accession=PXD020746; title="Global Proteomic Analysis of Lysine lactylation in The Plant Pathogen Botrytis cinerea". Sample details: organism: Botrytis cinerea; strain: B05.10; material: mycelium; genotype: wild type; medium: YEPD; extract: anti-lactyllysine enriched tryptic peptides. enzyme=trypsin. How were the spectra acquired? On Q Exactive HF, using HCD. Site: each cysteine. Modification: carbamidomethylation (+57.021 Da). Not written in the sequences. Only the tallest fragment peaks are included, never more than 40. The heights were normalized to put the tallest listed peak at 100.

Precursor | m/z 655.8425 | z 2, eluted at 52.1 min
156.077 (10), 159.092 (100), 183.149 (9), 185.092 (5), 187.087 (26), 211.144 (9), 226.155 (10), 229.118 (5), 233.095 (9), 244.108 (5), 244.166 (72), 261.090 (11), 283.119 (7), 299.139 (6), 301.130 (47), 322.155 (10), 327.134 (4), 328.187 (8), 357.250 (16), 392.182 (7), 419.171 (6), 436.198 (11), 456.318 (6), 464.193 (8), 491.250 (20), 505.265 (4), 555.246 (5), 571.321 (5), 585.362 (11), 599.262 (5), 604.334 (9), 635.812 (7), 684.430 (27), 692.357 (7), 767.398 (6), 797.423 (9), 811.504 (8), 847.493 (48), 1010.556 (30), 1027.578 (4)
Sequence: GGWYYVEVIPK
How sure: very strong, 99%
Modifications: none; Error: -0.2 ppm; Bond coverage: 7 of 10; Measured neutral mass: 1309.670 Da
Fragment ions: y2 244.17 | y3 357.25 | y4 456.32 | y5 585.36 | y6 684.43 | y7 847.49 | y8 1010.56 | b3 301.13 | b4 464.19 | y2-H2O 226.16 | b3-H2O 283.12 | a4 436.20 | internal-IP-CO 183.15 | internal-IP 211.14 | internal-VE 229.12 | internal-GW 244.11 | internal-YY-CO 299.14 | internal-YY 327.13 | internal-VEV 328.19 | internal-YVE 392.18 | internal-YVEV 491.25 | internal-YYVE 555.25 | Imm-W 159.09